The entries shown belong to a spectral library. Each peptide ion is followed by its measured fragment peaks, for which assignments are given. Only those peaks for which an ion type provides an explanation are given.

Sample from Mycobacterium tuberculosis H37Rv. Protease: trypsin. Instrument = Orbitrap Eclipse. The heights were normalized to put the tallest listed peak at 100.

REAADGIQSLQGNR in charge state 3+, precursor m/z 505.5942
175.119 26 y1
346.184 17 y3
392.708 11 y7-H2O(2+)
456.232 6 y4-H2O
457.216 7 y4-NH3
474.244 39 y4
543.255 22 b5
587.322 15 y5
600.276 100 b6
674.361 49 y6
685.365 33 a7
713.361 41 b7
785.401 11 y7-NH3
802.418 23 y7
841.413 10 b8
910.448 12 b9-H2O
How sure: very strong, 99%